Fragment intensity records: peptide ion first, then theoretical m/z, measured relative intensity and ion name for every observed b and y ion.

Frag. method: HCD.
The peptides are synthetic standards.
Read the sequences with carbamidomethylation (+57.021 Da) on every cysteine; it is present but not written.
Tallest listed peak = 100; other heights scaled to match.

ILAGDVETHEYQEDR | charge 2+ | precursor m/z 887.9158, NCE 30
[175.119,21] [y1] | [227.175,34] [b2] | [290.146,15] [y2] | [470.261,16] [b5]
[547.247,5] [y4] | [603.755,6] [y9²⁺] | [653.289,19] [y10²⁺] | [710.310,24] [y5]
[710.802,7] [y11²⁺] | [739.313,39] [y12²⁺] | [774.832,100] [y13²⁺] | [831.374,40] [y14²⁺]
[839.353,27] [y6] | [976.412,45] [y7] | [1065.521,7] [b10] | [1077.460,36] [y8]
[1206.502,38] [y9] | [1305.571,17] [y10] | [1477.619,15] [y12] | [1548.656,23] [y13]

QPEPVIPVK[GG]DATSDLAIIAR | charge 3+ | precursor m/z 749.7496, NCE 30
[175.119,7] [y1] | [226.119,4] [b2] | [246.156,8] [y2] | [355.161,5] [b3]
[359.240,16] [y3] | [472.324,14] [y4] | [480.280,1] [y9²⁺] | [543.361,25] [y5]
[551.282,2] [b5] | [656.445,17] [y6] | [664.366,11] [b6] | [694.381,20] [y12²⁺]
[695.372,4] [b12²⁺] | [743.915,4] [y13²⁺] | [771.472,18] [y7] | [792.441,100] [y14²⁺]
[848.983,24] [y15²⁺] | [858.504,43] [y8] | [888.462,2] [b16²⁺] | [947.044,6] [y17²⁺]
[959.552,39] [y9] | [1001.546,4] [b18²⁺] | [1030.589,22] [y10] | [1145.616,32] [y11]
[1387.754,5] [y12] | [1486.822,2] [y13] | [1583.875,3] [y14]

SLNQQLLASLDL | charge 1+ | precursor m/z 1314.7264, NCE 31
[201.123,23] [b2] | [315.166,26] [b3] | [443.225,73] [b4] | [571.283,90] [b5]
[684.367,100] [b6] | [797.452,52] [b7]

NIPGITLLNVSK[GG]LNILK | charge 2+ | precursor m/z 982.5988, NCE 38
[147.113,19] [y1] | [228.134,59] [b2] | [260.197,35] [y2] | [325.187,19] [b3]
[373.281,11] [y3] | [382.208,10] [b4] | [487.324,40] [y4] | [600.408,28] [y5]
[709.424,24] [b7] | [739.440,8] [b13²⁺] | [842.546,21] [y6] | [869.035,7] [y15²⁺]
[929.578,76] [y7] | [1028.646,38] [y8] | [1142.689,100] [y9] | [1255.773,68] [y10]
[1368.857,29] [y11] | [1469.905,37] [y12] | [1640.010,10] [y14] | [1737.063,16] [y15]

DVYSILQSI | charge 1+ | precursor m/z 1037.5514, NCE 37
[132.102,6] [y1] | [215.103,100] [b2] | [219.134,3] [y2] | [378.166,36] [b3]
[465.198,22] [b4] | [578.282,2] [b5]